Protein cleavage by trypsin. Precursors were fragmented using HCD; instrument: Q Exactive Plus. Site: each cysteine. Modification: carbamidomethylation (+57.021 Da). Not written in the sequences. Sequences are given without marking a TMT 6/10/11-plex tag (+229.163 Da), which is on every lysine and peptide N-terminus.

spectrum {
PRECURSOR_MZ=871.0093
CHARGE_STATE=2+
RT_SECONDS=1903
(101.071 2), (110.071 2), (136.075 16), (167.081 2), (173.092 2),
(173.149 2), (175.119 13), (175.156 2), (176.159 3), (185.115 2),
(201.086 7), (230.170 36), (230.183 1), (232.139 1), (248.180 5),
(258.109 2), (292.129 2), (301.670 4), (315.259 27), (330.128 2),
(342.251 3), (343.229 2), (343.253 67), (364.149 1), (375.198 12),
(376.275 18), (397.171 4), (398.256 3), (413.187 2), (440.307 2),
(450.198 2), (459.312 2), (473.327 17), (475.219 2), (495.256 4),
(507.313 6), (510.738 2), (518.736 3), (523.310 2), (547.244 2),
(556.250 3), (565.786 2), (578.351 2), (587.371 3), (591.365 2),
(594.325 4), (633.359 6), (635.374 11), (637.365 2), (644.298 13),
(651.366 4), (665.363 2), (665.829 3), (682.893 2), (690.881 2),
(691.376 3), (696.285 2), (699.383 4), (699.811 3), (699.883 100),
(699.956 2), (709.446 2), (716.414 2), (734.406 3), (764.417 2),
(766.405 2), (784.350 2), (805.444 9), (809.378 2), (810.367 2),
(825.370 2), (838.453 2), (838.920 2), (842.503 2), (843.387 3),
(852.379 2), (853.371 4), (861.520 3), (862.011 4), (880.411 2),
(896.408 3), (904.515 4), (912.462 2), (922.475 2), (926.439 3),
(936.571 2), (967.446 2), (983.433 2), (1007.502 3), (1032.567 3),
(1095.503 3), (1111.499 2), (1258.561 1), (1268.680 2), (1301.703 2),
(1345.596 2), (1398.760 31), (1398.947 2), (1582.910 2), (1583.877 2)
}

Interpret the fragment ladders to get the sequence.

Neutral mass 1740.004 Da (precursor m/z 871.0093, 2+).

Stepping through the y ions from the C-terminus, beginning from water plus a proton (19.018):
y1 376.275: +357.257 = K(+229.16)
y2 473.327: +97.052 = P
y3 633.359: +160.032 = C(+57.02)
y4 734.406: +101.047 = T
y5 805.444: +71.038 = A
y6 904.515: +99.071 = V
y7 1032.567: +128.052 = Q
y(n) 1301.703: +269.136 = a gap that this step does not resolve
y(n) 1398.760: +97.057 = P
The last y ion falls 342.25 short of MH+, which corresponds to L/I with the terminal +229.16

Start at 1.007 (a proton) and follow the b series from the N-terminus:
b1 343.253: +342.246 = L/I with the terminal +229.16
b2 440.307: +97.054 = P
b(n) 709.446: +269.139 = a gap that this step does not resolve
b(n) 936.571: +227.125 = a gap consistent with A + R, or L/I + N, or Q + V
b(n) 1268.680: +332.109 = a gap that this step does not resolve
How far from the last b ion to MH+ minus water? 454.32 = a gap consistent with K(+229.16) + P

Reading, N- to C-terminus: LP<269.139>QVATCPK (unresolved stretches are given as masses). Read L as L or I.

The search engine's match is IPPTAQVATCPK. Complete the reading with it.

269.139 Da is PTA, whose residues add up to 269.138.
The whole peptide comes to 1740.001 Da, against 1740.004 measured.

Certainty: very high
Fragment ions:
imm(Q) 101.071
internal TA 173.092
tag ion 230.170
a1+ 315.259
b1+ 343.253
y1+ 376.275
b2+ 440.307
y2+ 473.327
internal PPTAQ 495.256
internal PPTAQV 594.325
y3+ 633.359
y11-H2O++ 690.881
y11-NH3++ 691.376
y11++ 699.883
b5+ 709.446
y4+ 734.406
y5+ 805.444
y6+ 904.515
b7+ 936.571
y7+ 1032.567
b10+ 1268.680
y10+ 1301.703
y11+ 1398.760